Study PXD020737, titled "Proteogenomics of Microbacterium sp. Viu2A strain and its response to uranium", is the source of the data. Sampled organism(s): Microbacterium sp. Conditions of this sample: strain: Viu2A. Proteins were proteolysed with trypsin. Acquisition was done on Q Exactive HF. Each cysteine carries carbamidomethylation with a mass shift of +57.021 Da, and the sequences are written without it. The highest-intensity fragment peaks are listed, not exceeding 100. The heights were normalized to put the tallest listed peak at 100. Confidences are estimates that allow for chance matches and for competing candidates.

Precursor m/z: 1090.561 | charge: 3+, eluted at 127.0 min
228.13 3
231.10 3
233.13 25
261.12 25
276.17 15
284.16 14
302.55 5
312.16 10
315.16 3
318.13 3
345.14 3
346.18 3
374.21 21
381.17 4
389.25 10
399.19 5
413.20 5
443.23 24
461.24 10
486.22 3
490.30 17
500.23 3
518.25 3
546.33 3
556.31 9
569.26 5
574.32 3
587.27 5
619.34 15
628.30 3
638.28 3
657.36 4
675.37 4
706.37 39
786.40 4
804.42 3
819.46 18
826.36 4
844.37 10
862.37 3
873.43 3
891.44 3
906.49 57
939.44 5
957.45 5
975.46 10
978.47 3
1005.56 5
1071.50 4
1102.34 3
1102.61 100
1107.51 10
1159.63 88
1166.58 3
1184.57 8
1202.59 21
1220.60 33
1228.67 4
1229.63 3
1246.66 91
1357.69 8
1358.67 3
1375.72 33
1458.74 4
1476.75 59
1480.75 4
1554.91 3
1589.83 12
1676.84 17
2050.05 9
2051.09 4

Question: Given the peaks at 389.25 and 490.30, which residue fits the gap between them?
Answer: The observed gap, 101.05, agrees with the residue mass of threonine (T), 101.05.

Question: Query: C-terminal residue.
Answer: R (arginine).

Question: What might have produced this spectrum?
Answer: ELSSSTSTSINLPYLSLTESGPVSLSETITR, 99%

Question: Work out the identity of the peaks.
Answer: 276.17 = y2+, 389.25 = y3+, 490.30 = y4+, 619.34 = y5+, 706.37 = y6+, 819.46 = y7+, 906.49 = y8+, 1005.56 = y9+, 1102.61 = y10+, 1159.63 = y11+, 1246.66 = y12+, 1375.72 = y13+, 1476.75 = y14+, 1589.83 = y15+, 1107.51 = b11+, 1220.60 = b12+, 1229.63 = y12-NH3+, 1357.69 = y13-H2O+, 1358.67 = y13-NH3+, 1458.74 = y14-H2O+, 312.16 = b3-H2O+, 399.19 = b4-H2O+, 486.22 = b5-H2O+, 587.27 = b6-H2O+, 862.37 = b9-H2O+, 975.46 = b10-H2O+, 1202.59 = b12-H2O+, 228.13 = int(IN), 231.10 = int(TE), 233.13 = int(PY-CO), 261.12 = int(PY), 284.16 = int(PVS), 315.16 = int(SIN), 318.13 = int(TES), 374.21 = int(LPY), 461.24 = int(PYLS), 574.32 = int(PYLSL), 675.37 = int(PYLSLT)

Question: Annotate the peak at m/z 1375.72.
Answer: That's y13+ at m/z 1375.72, in other words the last 13 residues (ESGPVSLSETITR), charge 1+.

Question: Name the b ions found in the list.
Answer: b11 and b12.